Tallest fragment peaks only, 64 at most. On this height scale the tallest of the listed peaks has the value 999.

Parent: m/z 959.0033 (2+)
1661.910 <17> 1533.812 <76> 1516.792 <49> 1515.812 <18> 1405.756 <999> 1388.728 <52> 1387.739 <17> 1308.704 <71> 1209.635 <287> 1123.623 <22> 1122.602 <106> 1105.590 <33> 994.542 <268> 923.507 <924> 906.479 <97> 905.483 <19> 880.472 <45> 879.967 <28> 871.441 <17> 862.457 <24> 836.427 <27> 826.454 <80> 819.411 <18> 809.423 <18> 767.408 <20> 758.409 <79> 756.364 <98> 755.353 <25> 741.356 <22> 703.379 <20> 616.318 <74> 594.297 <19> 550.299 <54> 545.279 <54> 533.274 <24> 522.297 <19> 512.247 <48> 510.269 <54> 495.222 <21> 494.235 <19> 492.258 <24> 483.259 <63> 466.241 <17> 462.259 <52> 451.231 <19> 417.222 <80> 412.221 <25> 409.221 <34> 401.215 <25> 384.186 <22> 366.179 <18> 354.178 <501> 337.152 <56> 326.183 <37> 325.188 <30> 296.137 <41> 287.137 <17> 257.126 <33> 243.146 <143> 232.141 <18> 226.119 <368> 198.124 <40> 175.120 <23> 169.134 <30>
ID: SAPQQPVSQAPPLAQGQGR (99%)
Mods: none | Theoretical neutral mass: 1915.9864 Da | Precursor error: +2.9 ppm | Share of listed intensity explained: 85% | Source protein: Synapsin-1 (SYN1, A0A6J2E2W3) | Organism: Zalophus californianus | Cleavage: one end was not made by the enzyme
Fragment matches:
| m/z | ion |
|---|---|
| 175.120 | y1 |
| 198.124 | internal PQ-CO |
| 226.119 | internal PQ |
| 232.141 | y2 |
| 257.126 | internal QQ |
| 287.137 | internal SQA |
| 325.188 | internal QPV |
| 354.178 | internal PQQ |
| 366.179 | b4-H2O |
| 384.186 | b4 |
| 412.221 | internal QPVS |
| 417.222 | y4 |
| 451.231 | internal PQQP |
| 462.259 | y9 2+ |
| 483.259 | internal PVSQA |
| 494.235 | b5-H2O |
| 495.222 | b5-NH3 |
| 512.247 | b5 |
| 545.279 | y5 |
| 550.299 | internal PQQPV |
| 616.318 | y6 |
| 703.379 | y14 2+ |
| 758.409 | y15-H2O 2+ |
| 767.408 | y15 2+ |
| 809.423 | y8-NH3 |
| 826.454 | y8 |
| 879.967 | y17 2+ |
| 880.472 | y17 2+ isotope |
| 906.479 | y9-NH3 |
| 923.507 | y9 |
| 994.542 | y10 |
| 1122.602 | y11 |
| 1209.635 | y12 |
| 1308.704 | y13 |
| 1387.739 | y14-H2O |
| 1388.728 | y14-NH3 |
| 1405.756 | y14 |
| 1515.812 | y15-H2O |
| 1516.792 | y15-NH3 |
| 1533.812 | y15 |

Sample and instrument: The material is from Zalophus californianus. The protease here was trypsin. Spectra were acquired on Orbitrap Fusion Lumos.